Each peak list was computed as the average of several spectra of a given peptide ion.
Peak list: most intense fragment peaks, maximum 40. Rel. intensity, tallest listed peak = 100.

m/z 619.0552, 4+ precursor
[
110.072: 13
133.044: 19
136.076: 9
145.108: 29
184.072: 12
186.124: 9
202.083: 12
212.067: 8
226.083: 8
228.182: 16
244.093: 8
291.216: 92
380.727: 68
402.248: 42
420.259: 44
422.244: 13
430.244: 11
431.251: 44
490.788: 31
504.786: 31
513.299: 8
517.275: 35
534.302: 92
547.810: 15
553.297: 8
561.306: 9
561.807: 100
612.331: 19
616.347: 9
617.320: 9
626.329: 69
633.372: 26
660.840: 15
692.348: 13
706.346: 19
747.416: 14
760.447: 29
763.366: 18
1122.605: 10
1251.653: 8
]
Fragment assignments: b7^2 = 561.81 | y1 = 291.22 | y3 = 534.30 | b8^2 = 626.33 | b4^2 = 380.73 | b5^2 = 431.25 | y2 = 420.26 | y2-H2O = 402.25 | y3-NH3 = 517.28 | b6^2 = 504.79 | tag ion = 145.11 | b4 = 760.45 | y4 = 633.37 | C(cam) immonium = 133.04 | b9^2 = 706.35 | b10^2 = 763.37 | y5 = 747.42 | b5-H2O^2 = 422.24 | int(NS-H2O) = 184.07 | int(NS) = 202.08 | b7 = 1122.61 | y4-NH3 = 616.35 | b8-H2O^2 = 617.32 | int(NE) = 244.09 | int(NE-H2O) = 226.08 | b7-NH3^2 = 553.30 | b8 = 1251.65
Match: [iTRAQ4plex]-VEK[iTRAQ4plex]DTFNEC[Carbamidomethyl]NNSNVNEK[iTRAQ4plex] [0.99]
PTMs: an iTRAQ 4-plex tag on the N-terminus, an iTRAQ 4-plex tag on K3, carbamidomethylation on C9 and an iTRAQ 4-plex tag on K17 | Theoretical neutral mass: 2472.1916 Da | Share of listed intensity explained: 83% | Bond coverage: 12 of 16 | Source protein: DNA-(apurinic or apyrimidinic site) endonuclease (APE1, O97240) | Location: 229-245 | Order not fixed by the main ion series: V1-D4, N11-S12

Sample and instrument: Origin (species): Plasmodium falciparum. MS2 fragmentation method: HCD.